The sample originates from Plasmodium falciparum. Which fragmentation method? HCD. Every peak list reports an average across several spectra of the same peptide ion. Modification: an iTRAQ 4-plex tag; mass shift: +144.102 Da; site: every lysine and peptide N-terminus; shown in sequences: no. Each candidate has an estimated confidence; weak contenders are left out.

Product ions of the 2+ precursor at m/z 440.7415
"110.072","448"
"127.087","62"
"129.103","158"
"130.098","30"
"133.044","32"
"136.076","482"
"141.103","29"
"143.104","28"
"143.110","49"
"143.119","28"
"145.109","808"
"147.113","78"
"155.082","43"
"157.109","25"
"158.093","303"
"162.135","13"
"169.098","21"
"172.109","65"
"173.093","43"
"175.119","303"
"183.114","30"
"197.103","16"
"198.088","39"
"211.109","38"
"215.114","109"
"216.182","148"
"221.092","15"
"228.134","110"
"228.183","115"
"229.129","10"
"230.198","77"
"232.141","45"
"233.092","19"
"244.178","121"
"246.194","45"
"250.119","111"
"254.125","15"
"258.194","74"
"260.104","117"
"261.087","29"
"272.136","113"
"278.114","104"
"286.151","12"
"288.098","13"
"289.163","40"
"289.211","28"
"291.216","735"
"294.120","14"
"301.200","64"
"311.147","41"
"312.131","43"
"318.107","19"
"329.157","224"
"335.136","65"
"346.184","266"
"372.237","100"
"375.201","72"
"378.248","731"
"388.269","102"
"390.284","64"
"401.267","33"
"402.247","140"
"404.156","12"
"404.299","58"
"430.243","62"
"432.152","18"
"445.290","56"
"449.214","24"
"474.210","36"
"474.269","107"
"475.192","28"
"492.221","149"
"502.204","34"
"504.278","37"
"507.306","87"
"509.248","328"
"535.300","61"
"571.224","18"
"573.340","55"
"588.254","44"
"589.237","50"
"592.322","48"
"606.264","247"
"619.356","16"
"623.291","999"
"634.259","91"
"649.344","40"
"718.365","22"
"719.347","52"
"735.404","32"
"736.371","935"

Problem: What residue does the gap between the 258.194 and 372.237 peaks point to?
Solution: The separation is 114.043, consistent with asparagine (N) at residue mass 114.043.

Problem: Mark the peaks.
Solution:
y1 +R: 175.119
y2 +G: 232.141
y3 +G: 289.163
y4 +G: 346.184
y5 +Y: 509.248
y6 +N: 623.291
b1 +I: 258.194
b2 +N: 372.237
b3 +Y: 535.300
b4 +G: 592.322
b5 +G: 649.344
y1-H2O: 157.109
y1-NH3: 158.093
y2-NH3: 215.114
y3-NH3: 272.136
y4-NH3: 329.157
y5-NH3: 492.221
y6-NH3: 606.264
a1: 230.198
a3: 507.306
int. YGG: 278.114
int. NYG: 335.136
imm. Y: 136.076
cleaved tag: 145.109

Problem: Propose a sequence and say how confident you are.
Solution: INYGGGR (99%)